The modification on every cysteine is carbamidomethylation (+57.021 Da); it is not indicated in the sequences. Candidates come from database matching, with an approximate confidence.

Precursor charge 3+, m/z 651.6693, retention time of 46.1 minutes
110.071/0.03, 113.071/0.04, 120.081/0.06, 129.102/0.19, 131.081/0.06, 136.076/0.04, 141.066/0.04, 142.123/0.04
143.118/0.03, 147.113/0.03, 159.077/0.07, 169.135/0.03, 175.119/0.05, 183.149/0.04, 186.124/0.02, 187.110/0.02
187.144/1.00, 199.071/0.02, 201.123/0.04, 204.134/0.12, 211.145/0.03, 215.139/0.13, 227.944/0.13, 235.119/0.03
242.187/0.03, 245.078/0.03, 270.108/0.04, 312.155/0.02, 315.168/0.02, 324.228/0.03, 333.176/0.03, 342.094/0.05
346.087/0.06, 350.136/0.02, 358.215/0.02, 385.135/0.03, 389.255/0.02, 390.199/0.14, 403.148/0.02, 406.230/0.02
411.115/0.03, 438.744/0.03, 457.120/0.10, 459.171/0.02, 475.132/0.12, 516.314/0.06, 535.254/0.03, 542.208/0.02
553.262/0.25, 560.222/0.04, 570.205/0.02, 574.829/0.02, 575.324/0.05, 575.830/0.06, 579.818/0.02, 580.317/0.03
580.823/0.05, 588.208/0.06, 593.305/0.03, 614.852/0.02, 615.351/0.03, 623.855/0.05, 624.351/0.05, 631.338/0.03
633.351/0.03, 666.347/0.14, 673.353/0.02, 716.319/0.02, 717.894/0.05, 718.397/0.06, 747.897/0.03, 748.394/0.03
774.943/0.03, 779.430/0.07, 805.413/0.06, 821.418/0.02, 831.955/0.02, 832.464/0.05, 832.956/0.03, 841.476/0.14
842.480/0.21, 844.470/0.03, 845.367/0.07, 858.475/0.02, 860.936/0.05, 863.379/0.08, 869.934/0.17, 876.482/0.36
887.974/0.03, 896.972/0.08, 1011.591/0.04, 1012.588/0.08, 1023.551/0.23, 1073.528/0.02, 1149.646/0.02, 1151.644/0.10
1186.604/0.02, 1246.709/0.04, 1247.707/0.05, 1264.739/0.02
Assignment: TIEDDDLKFPLIYGEGK [99%]
Matched intensity: 59%
Bond coverage: 14 of 16
Observed mass: 1951.986 Da
Order taken from the database: T1-I2
Fragment ions: 120.081: imm(F), 129.102: y1-18, 136.076: imm(Y), 147.113: y1, 183.149: internal-PL-28, 186.124: y2-18, 187.110: y2-17, 187.144: a2, 204.134: y2, 211.145: internal-PL, 215.139: b2, 242.187: internal-LK, 245.078: internal-ED, 315.168: y3-18, 324.228: internal-PLI, 333.176: y3, 346.087: internal-DDD, 350.136: internal-YGE, 358.215: internal-FPL, 389.255: internal-LKF, 390.199: y4, 438.744: y8^2, 459.171: internal-DDDL, 475.132: internal-EDDD, 535.254: y5-18, 553.262: y5, 624.351: y11-17^2, 666.347: y6, 673.353: internal-PLIYGE, 747.897: y13^2, 748.394: y13^2 M+1, 779.430: y7, 805.413: y14^2, 858.475: y8-18, 869.934: y15^2, 876.482: y8, 1023.551: y9, 1151.644: y10, 1246.709: y11-18, 1247.707: y11-17, 1264.739: y11
Probable second peptide in the scan: GTEDITSPHGIPLDLLDR (3+), giving 159.077: b2, 175.119: y1, 403.148: b4, 516.314: y4, 631.338: y5, 841.476: y7

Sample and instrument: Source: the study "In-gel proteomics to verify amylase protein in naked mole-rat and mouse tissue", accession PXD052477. Species listed for the study: Mus musculus and Heterocephalus glaber. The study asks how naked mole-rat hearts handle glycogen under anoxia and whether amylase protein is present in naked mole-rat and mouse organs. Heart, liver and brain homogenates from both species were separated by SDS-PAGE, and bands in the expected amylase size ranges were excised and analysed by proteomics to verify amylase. Sample conditions: extract: in-gel tryptic digest. The sample was digested using trypsin. Acquisition: HCD on Orbitrap Exploris 480.